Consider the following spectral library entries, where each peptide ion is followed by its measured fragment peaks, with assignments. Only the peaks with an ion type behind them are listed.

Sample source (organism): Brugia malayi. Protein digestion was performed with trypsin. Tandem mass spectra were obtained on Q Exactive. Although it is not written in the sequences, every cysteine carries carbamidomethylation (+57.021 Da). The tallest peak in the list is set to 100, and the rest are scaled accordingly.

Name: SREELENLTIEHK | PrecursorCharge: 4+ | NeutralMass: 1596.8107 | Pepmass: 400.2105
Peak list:
102.055/60 "immonium E"; 110.071/91 "immonium H"; 129.102/25 "y1-18"; 130.086/18 "y1-17"; 147.112/26 "y1"; 187.144/17 "internal LT-28"; 197.128/10 "internal LT-18"; 200.139/24 "internal NL-28";
215.138/14 "internal LT"; 226.081/13 "internal EN-18"; 227.113/41 "b2-17"; 228.134/7 "internal NL"; 239.113/6 "internal EH-28"; 243.133/6 "internal EL"; 244.092/10 "internal EN"; 244.139/23 "b2";
249.098/17 "internal EH-18"; 251.615/7 "b4^2"; 263.652/7 "y4^2"; 266.160/16 "y2-18"; 267.108/20 "internal EH"; 284.171/40 "y2"; 314.175/9 "y5^2"; 345.187/17 "a3";
370.717/6 "y6^2"; 373.182/30 "b3"; 395.203/18 "y3-18"; 413.214/13 "y3"; 419.226/6 "y7-17^2"; 427.739/16 "y7^2"; 474.229/44 "a4"; 483.255/26 "y8-18^2";
484.214/7 "b4-18"; 492.259/14 "y8^2"; 502.224/100 "b4"; 526.296/26 "y4"; 587.313/9 "a5"; 597.297/10 "b5-18"; 615.306/26 "b5"; 627.344/35 "y5";
740.427/9 "y6"; 744.349/9 "b6"; 858.392/6 "b7"
ID confidence: firm, 99%